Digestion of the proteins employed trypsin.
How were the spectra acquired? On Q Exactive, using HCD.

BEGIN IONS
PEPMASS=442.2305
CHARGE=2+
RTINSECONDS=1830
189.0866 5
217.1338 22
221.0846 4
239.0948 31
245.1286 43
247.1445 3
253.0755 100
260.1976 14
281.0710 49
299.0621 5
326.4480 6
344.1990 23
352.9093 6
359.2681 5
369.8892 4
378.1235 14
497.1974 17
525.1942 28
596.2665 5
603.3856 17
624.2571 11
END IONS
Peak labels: {"260.1976": "y(2)+", "359.2681": "y(3)+", "603.3856": "y(5)+", "281.0710": "b(2)+", "378.1235": "b(3)+", "525.1942": "b(4)+", "624.2571": "b(5)+", "253.0755": "a(2)+", "497.1974": "a(4)+", "596.2665": "a(5)+", "217.1338": "internal PF-CO", "245.1286": "internal PF", "247.1445": "internal FV", "344.1990": "internal PFV"}
Call: C[+39.9949]HPFVLK - tentative, 55%
Neutral mass: 882.446 Da